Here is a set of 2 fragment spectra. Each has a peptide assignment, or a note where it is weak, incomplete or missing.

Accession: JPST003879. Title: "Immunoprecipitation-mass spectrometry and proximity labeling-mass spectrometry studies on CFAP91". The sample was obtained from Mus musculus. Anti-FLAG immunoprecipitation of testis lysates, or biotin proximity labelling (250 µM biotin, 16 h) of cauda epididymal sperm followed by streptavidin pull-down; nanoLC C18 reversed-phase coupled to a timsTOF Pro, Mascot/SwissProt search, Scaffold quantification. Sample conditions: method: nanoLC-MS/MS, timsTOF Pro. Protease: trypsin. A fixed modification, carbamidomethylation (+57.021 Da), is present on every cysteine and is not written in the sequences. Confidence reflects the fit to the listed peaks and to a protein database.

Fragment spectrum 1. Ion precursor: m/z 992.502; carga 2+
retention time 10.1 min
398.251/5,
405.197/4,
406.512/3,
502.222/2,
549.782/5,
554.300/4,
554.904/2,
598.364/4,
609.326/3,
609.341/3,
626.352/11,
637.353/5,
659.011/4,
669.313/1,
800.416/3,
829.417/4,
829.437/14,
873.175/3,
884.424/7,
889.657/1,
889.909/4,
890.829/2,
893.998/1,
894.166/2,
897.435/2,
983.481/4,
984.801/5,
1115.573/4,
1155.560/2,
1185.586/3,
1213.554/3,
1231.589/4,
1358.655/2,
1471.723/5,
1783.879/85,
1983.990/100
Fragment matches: 405.20 (y3), 829.44 (y7), 1115.57 (y10), 1358.66 (y12), 1471.72 (y13), 1783.88 (y16), 626.35 (b6), 983.48 (b9), 1155.56 (b11), 502.22 (y4-H2O), 1213.55 (y11-NH3), 609.33 (b6-NH3), 1983.99 (prec)
Top hit: SLPSQLQN(deam)NTAPVIDEEK 0.65 or SLPSQLQNN(deam)TAPVIDEEK 0.15 or SLPSQLQ(deam)NNTAPVIDEEK 0.10
Positional isomers that this scan does not fully resolve.
Source protein: Cylicin-2 (Cylc2, A0A571BEE2) | Location: 49-66

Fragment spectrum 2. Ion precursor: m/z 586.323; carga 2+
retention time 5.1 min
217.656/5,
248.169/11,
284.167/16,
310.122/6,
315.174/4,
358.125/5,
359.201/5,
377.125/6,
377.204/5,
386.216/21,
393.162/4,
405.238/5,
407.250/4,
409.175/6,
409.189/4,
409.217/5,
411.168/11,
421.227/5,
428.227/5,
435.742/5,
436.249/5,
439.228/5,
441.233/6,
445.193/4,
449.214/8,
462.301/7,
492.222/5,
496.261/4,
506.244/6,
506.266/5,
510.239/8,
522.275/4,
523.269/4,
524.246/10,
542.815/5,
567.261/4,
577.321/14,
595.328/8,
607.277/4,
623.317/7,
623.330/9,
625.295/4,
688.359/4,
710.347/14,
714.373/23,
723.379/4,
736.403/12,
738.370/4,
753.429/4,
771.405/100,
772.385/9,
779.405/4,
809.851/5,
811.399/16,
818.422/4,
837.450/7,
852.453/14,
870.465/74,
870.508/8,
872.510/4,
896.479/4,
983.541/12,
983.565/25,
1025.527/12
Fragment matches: 462.30 (y4), 577.32 (y5), 714.37 (y6), 771.41 (y7), 870.47 (y8), 435.74 (y8 2+), 983.54 (y9), 595.33 (b6), 710.35 (b7), 811.40 (b8), 1025.53 (b10), 377.20 (y7-H2O 2+), 852.45 (y8-H2O)
Top hit: STLVGHDTLTK 0.75 or anything else 0.25